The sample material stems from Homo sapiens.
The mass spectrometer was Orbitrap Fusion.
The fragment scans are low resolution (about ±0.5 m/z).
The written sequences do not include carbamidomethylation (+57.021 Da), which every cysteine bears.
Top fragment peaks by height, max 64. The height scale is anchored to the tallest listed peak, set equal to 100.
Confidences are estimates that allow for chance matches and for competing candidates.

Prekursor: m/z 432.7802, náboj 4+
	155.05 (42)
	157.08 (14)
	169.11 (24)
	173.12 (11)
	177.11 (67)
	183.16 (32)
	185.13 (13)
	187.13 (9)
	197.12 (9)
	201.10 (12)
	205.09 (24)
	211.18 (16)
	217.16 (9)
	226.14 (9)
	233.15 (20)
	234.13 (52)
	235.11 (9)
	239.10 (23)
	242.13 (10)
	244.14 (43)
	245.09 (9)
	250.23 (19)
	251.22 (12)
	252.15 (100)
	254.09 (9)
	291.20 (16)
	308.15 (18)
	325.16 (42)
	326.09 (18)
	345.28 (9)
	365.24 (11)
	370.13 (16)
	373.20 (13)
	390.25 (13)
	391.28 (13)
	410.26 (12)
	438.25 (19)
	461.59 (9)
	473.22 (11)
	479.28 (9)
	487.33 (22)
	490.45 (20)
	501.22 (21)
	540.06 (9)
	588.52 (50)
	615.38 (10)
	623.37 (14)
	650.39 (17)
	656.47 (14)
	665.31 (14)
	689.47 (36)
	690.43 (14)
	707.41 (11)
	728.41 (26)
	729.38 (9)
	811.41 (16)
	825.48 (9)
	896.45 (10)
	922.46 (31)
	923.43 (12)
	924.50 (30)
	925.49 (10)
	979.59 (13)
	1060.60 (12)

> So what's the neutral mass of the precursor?
The expression (m/z − 1.00728) × 4 evaluates to 1727.092 Da.

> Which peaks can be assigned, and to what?
155.05 -> y1 | 252.15 -> y2 | 365.24 -> y3 | 183.16 -> y3²⁺ | 479.28 -> y4 | 689.47 -> y6 | 345.28 -> y6²⁺ | 825.48 -> y7 | 922.46 -> y8 | 979.59 -> y9 | 490.45 -> y9²⁺ | 540.06 -> y10²⁺ | 588.52 -> y11²⁺ | 656.47 -> y12²⁺ | 157.08 -> b2 | 650.39 -> b6 | 234.13 -> y2-H2O | 690.43 -> y6 13C | 923.43 -> y8 13C

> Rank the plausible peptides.
VGFLK(+8)PVGPK(+8)PINLPK(+8)
Posterior probability: 0.99
Competing matches: none in contention

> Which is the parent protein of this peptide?
FYN-binding protein 1 (FYB1, O15117), residues 107 to 122.

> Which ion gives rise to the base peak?
m/z 252.15 is labelled y2, which refers to the last 2 residues (PK), charge 1+.